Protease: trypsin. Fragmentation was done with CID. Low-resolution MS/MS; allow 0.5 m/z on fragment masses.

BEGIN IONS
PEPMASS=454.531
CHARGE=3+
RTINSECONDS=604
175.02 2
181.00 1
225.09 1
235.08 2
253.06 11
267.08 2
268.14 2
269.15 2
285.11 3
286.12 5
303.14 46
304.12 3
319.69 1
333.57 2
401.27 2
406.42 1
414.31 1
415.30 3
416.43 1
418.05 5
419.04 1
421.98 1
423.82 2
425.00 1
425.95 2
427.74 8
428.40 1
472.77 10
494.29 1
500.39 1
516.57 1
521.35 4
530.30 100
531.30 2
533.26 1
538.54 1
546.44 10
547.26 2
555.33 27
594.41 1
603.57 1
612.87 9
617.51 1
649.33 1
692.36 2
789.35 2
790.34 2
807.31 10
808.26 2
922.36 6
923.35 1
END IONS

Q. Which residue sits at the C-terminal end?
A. R, that is, arginine.

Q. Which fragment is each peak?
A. 303.14 -> y_2 +QR, 418.05 -> y_3 +D, 555.33 -> y_8 2+, 612.87 -> y_9 2+ +D, 253.06 -> b_2 +HD, 415.30 -> b_6 2+, 472.77 -> b_7 2+ +D, 530.30 -> b_8 2+ +D, 285.11 -> y_2-H2O, 286.12 -> y_2-NH3, 807.31 -> y_6-H2O, 546.44 -> y_8-H2O 2+, 521.35 -> b_8-H2O 2+, 419.04 -> y_3 M+1

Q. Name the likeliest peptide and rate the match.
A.
1. HDQREYDDQR (99%)

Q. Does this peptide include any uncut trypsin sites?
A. 1 missed, following R4.

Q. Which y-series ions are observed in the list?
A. y2, y3, y8 and y9.